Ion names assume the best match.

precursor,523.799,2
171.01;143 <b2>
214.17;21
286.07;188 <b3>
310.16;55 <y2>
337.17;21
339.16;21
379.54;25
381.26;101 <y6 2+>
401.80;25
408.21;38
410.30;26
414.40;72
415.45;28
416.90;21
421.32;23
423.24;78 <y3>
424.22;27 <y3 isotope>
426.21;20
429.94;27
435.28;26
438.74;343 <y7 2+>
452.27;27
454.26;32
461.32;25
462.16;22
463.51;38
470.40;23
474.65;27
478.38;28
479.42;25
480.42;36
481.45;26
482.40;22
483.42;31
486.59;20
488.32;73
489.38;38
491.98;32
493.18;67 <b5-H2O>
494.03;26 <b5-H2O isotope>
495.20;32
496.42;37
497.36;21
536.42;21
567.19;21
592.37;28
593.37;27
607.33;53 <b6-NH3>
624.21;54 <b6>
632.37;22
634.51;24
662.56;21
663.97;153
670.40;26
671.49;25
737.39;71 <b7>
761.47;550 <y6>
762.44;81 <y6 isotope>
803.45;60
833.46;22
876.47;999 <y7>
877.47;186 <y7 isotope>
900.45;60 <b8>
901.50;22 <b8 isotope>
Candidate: AVDPQILYK
Match probability: 0.99
Mods: none | Elemental formula: C49H79N11O14 | Share of listed intensity explained: 68% | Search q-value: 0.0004 | Protein match: DUF31 domain-containing protein (mhp650, Q5ZZQ7) | Position in protein: 121-129 | Organism: Mesomycoplasma hyopneumoniae

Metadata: The study's record names Mesomycoplasma hyopneumoniae 232 and Mycoplasma feriruminatoris. Recorded for this sample: strain: 232; material: cells; medium: Hayflick medium without glucose with 0.5% sodium pyruvate; time: 48 h growth. Protein cleavage by trypsin. Fragmentation: CID; instrument: LTQ Orbitrap Velos. Fragments were measured at unit resolution, so match them within 0.5 m/z.